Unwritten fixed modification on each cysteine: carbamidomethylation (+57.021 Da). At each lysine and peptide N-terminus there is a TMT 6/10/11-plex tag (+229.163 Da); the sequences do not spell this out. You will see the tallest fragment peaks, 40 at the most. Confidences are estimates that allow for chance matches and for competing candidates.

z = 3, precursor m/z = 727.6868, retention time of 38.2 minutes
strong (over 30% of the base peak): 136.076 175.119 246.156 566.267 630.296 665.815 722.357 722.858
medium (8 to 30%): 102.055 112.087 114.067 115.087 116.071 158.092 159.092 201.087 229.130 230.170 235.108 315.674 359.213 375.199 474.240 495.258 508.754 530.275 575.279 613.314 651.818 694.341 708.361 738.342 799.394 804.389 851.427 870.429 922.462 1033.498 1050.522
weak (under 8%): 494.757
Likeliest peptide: EDRWAEDQALYAEEAR
Estimated probability: 0.99
Other candidates: -
PTMs: only the fixed ones; Theoretical neutral mass: 2180.0337 Da; Mass error: +2.2 ppm; Bond coverage: 12 of 15; Taxon: Mus musculus; Precursor neutral mass: 2180.039 Da
Peak identities:
| m/z | ion |
|---|---|
| 102.055 | immonium E |
| 112.087 | immonium R-17 |
| 136.076 | immonium Y |
| 158.092 | y1-17 |
| 159.092 | immonium W |
| 175.119 | y1 |
| 201.087 | int AE |
| 229.130 | y2-17 |
| 230.170 | cleaved tag |
| 235.108 | int YA |
| 246.156 | y2 |
| 315.674 | b3(2+) |
| 359.213 | b1 |
| 375.199 | y3 |
| 474.240 | b2 |
| 508.754 | b6(2+) |
| 566.267 | b7(2+) |
| 575.279 | y5 |
| 613.314 | b3-17 |
| 630.296 | b8(2+) |
| 665.815 | b9(2+) |
| 722.357 | b10(2+) |
| 722.858 | b10(2+) 13C |
| 738.342 | y6 |
| 799.394 | b4-17 |
| 851.427 | y7 |
| 870.429 | b5-17 |
| 922.462 | y8 |
| 1033.498 | y9-17 |
| 1050.522 | y9 |

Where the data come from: Organism of origin: Mus musculus. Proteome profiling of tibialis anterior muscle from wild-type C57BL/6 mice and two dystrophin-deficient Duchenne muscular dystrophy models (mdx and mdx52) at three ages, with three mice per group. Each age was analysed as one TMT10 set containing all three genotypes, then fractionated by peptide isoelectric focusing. Recorded for this sample: strain: C57BL/6 background; material: tibialis anterior muscle; health: mixed: healthy and Duchenne muscular dystrophy models; time: 80 weeks of age; multiplexed genotypes: wild type, mdx, mdx52 (3 mice each); fraction: IEF fraction 16. enzyme=trypsin. The instrument was Q Exactive, and the fragmentation method was HCD.